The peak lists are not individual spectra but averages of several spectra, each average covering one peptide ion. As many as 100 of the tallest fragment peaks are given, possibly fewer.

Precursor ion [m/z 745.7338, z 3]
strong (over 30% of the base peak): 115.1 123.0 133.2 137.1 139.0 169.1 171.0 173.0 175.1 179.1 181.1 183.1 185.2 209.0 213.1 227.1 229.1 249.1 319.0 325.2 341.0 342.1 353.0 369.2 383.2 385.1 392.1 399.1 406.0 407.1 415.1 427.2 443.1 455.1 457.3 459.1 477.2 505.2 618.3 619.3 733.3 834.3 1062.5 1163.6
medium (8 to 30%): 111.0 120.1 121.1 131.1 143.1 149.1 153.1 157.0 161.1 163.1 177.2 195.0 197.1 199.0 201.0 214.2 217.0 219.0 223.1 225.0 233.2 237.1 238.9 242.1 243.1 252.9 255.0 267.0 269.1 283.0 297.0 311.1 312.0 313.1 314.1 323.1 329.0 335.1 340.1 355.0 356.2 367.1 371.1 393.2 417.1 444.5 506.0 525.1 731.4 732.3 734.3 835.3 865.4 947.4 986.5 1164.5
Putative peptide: LYDLLIQNVTDLTDLVSSGR
Reliability: confident
Lower-ranked matches: none close
Elemental formula: C98H163N25O34
Order not shown by the fragments: L1-D3, Q7-V9, D14-V16, S18-G19
Explained peaks:
y1: 175.1
a2: 249.1
y3: 319.0
y7++: 367.1
b3: 392.1
y4: 406.0
y5 or b4: 505.2
y6 or b5: 618.3
b6: 731.4
y7: 733.3
y7 isotope: 734.3
y8: 834.3
y8 isotope: 835.3
y9: 947.4
y10: 1062.5
y11: 1163.6
y11 isotope: 1164.5

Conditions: Taxonomy: Zea mays. Precursor fragmentation: HCD. MS2 resolution: low (0.5 m/z tolerance).